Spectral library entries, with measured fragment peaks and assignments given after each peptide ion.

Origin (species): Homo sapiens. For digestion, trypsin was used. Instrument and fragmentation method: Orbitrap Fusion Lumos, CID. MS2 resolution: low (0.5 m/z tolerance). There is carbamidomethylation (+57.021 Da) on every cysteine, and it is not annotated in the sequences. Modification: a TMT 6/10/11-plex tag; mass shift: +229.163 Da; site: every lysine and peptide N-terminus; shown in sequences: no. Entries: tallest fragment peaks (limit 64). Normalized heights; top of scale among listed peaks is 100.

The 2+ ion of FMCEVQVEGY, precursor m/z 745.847
229.17 3
286.17 7
350.17 9 y3-H2O
357.24 6
368.20 17 y3
376.33 6
398.33 7
399.28 5
414.30 5
434.74 3
448.81 19
451.31 5
467.31 13 y4
490.40 4 b2-H2O
508.38 4 b2
511.38 6
512.78 28
553.35 4
559.48 5
562.33 100
595.36 17 y5
603.66 4
612.80 3
618.01 5
626.85 76
646.52 3
655.39 65
659.27 6
667.97 18
691.41 5
692.70 3
706.60 8
709.98 3
714.00 8
715.25 4
716.25 4
721.77 4
722.85 7
723.79 3
724.48 6
725.93 5
727.91 5
728.62 5
737.15 17 parent-H2O++
766.84 4
772.89 3
797.43 10 b4
802.28 3
865.56 4
866.58 4
875.27 6
876.15 4
896.51 48 b5
930.66 3
931.86 4
941.51 4
979.58 8
980.59 12
1024.60 65 b6
1040.61 11
1123.63 66 b7
1244.77 6
1252.72 7 b8
1352.90 4
Certainty: very high

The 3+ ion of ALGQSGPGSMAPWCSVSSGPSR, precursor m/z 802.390
359.23 10 y3
414.34 9 b2
416.27 30 y4
417.24 6 y4 M+1
444.18 6
449.45 7
484.03 26
493.02 13 b9++
503.28 26 y5
504.31 7 y5 M+1
549.55 52
558.55 17 b10++
570.31 6
576.01 7
585.10 43 b11-H2O++
588.35 7
590.34 41 y6
591.30 15 y6 M+1
594.14 81 b11++
599.43 25 b4
600.49 9 b4 M+1
601.64 10
610.63 100 y11++
612.28 8
646.09 43 y12++
684.32 7
686.46 10 b5
697.34 12
726.55 8
732.91 13
735.63 12 b13++
743.53 20 b6
744.51 9 b6 M+1
776.47 13 y8
777.47 7 y8 M+1
778.76 33
781.69 7
790.84 23
816.04 9
832.35 10 y16++
860.86 8
899.38 9
900.00 47
908.88 18 b16++
936.43 11 y9
937.54 7 y9 M+1
942.76 7
943.60 7
952.51 20
966.63 7 b9-H2O
967.55 7 b9-NH3
977.87 12
986.92 19
995.90 8
1015.36 18
1115.63 20 b10
1116.66 22
1186.63 56 b11
1187.67 55
1219.59 64 y11
1220.62 78
1221.57 8
1290.61 19 y12
1291.67 23
Certainty: very high

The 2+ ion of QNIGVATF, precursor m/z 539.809
166.15 2 y1
173.14 2
267.17 13 y2
320.21 2 y3-H2O
338.22 12 y3
371.29 4
376.28 4
406.77 19
424.90 1
433.16 1
434.37 4
435.27 1
437.23 1
443.34 7
448.43 8
456.68 2
457.29 81
457.95 4
464.29 1
472.39 2 b2
473.40 2
489.45 1
490.47 2
491.37 3
494.30 4 y5
505.21 4
507.84 2
515.07 1
516.01 2
517.06 1
518.30 2
519.47 1
522.02 20
523.57 4
524.50 1
527.99 1
529.12 2
530.90 100 parent-H2O++
533.96 3
555.06 3
585.41 6 b3
607.46 2 y6
621.68 1
637.50 1
642.41 2 b4
730.27 1
741.55 35 b5
812.55 26 b6
813.38 1 b6 M+1
913.62 4 b7
Certainty: very high

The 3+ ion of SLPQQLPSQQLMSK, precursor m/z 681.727
313.22 1
328.20 1
376.29 13 y1
377.26 2 y1 M+1
392.20 6
427.35 1
430.32 5 b2
431.56 1
440.22 2
441.21 3
448.80 8 b6++
463.32 14 y2
492.32 4
493.26 2
497.25 1
506.37 1
539.38 8
554.32 3
556.41 1
565.39 2 y8-H2O++
566.04 1
574.45 19 y8++
576.38 1
590.95 1
594.42 16 y3
595.32 1 y3 M+1
602.89 1
605.05 2
619.65 1
630.97 3 y9++
649.19 5
649.93 100
654.64 3
655.43 2
656.25 2
660.06 5 b10-H2O++
661.28 2
663.92 2
664.85 2
668.92 7 b10++
669.90 9
670.90 2
672.90 4
707.41 6 y4
716.60 1
725.55 42 b11++
739.09 1
753.05 16
772.41 2
783.51 6 b5
791.13 11 b12++
807.54 4 y12++
825.69 4 b13-H2O++
834.54 10 b13++
835.52 3
839.53 1
870.57 1
871.54 2
896.60 24 b6
897.55 4 b6 M+1
1147.69 10 y8
1148.64 2 y8 M+1
1204.62 1
1208.74 2 b9
Certainty: very high

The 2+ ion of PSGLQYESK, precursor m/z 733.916
230.11 11
376.31 6 y1
463.37 14 y2
471.27 7 b3
544.29 5
553.08 9
582.23 5
584.38 7 b4
591.83 82
592.63 9
602.93 5
609.83 20
616.86 13
632.24 5
633.37 4
658.70 20
659.39 7
664.29 4
667.29 14
668.12 5
680.45 9
688.32 5
694.80 6
698.14 10
701.00 9
701.86 18
702.59 6
703.46 100
704.76 6
707.19 4
709.74 7
710.52 9
712.55 29 b5
716.20 16
717.56 32
718.73 7
725.08 68 parent-H2O++
755.42 17 y4
763.39 6
835.57 5
865.54 5 y5-H2O
866.52 7 y5-NH3
875.62 9 b6
876.57 6 b6 M+1
883.57 6 y5
976.56 5 a7
996.60 4 y6
1004.57 25 b7
1048.47 5
1053.65 10 y7
1091.68 8 b8
1105.58 8
1108.75 5
1109.63 5
1124.59 6
1218.62 5
1237.67 25
1277.67 16
1294.73 24
1308.80 25
1309.74 29
1310.76 14
1311.75 14
1312.75 21
Certainty: very high